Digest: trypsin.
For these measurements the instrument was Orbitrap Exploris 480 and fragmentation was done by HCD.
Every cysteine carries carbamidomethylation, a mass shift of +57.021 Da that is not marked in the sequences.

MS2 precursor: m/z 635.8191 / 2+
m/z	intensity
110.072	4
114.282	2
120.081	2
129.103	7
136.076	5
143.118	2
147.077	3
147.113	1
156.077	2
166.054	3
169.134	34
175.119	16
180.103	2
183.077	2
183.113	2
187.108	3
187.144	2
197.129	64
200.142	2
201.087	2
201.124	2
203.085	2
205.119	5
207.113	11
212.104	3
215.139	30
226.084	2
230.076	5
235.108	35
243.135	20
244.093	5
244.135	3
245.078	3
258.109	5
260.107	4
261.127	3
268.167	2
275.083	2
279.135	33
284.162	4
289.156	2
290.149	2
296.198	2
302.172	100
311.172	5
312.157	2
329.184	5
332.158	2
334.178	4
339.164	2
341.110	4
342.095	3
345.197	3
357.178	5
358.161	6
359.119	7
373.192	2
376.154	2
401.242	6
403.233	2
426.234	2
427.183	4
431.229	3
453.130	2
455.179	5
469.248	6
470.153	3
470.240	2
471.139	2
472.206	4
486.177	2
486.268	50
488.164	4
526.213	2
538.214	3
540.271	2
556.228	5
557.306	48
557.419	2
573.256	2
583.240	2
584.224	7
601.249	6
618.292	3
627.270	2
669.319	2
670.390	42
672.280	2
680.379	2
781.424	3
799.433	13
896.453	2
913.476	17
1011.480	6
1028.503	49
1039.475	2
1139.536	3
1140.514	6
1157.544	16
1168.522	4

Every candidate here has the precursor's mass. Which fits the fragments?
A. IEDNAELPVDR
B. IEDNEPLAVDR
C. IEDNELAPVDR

C. Matched b and y ion counts: 11 for A, 11 for B and 13 for C.

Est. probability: 0.99
Annotated peaks:
* 169.134 = internal-PV-CO
* 175.119 = y1
* 197.129 = internal-PV
* 215.139 = a2
* 226.084 = internal-NE-H2O
* 230.076 = internal-DN
* 243.135 = b2
* 244.093 = internal-NE
* 245.078 = internal-ED
* 268.167 = internal-APV
* 290.149 = y2
* 312.157 = internal-PVD
* 339.164 = internal-NEL-H2O
* 341.110 = internal-EDN-H2O
* 357.178 = internal-NEL
* 358.161 = b3
* 359.119 = internal-EDN
* 455.179 = b4-NH3
* 472.206 = b4
* 486.268 = y4
* 488.164 = internal-EDNE
* 557.306 = y5
* 573.256 = a5
* 583.240 = b5-H2O
* 584.224 = b5-NH3
* 601.249 = b5
* 670.390 = y6
* 781.424 = y7-H2O
* 799.433 = y7
* 896.453 = y8-NH3
* 913.476 = y8
* 1011.480 = y9-NH3
* 1028.503 = y9
* 1139.536 = y10-H2O
* 1140.514 = y10-NH3
* 1157.544 = y10